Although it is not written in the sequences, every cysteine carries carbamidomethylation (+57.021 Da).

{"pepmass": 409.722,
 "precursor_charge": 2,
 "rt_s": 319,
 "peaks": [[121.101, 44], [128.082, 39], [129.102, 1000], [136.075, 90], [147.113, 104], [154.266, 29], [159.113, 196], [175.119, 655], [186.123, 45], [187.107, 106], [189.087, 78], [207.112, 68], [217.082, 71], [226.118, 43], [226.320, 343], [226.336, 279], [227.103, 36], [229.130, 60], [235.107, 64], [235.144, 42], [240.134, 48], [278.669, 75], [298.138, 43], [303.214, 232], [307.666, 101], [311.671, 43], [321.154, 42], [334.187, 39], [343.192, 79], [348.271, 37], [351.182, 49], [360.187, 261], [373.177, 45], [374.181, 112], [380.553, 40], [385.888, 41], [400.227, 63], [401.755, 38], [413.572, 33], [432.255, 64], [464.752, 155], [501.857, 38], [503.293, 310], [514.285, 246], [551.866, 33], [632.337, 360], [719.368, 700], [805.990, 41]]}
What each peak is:
175.119: y1 +R
303.214: y2 +K
432.255: y3 +E
503.293: y4 +A
632.337: y5 +E
719.368: y6 +S
360.187: y6 2+
187.107: b2 +VS
307.666: y5-H2O 2+
351.182: y6-H2O 2+
298.138: b3-H2O
159.113: a2
189.087: int(SE-CO)
217.082: int(SE)
Top candidate: VSEAEKR
Estimated probability: 99%
Runners-up: none
Modified residues: none
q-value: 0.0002
Precursor neutral mass: 817.429 Da
Residues the ladder does not order: none

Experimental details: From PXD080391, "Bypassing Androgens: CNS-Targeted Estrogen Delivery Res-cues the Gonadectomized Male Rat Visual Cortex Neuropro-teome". The sample comes from Rattus norvegicus. Recorded for this sample: strain: Brown Norway; material: visual cortex; treatment: orchiectomy. Peptides were produced with trypsin as the protease. The instrument was Orbitrap Exploris 480.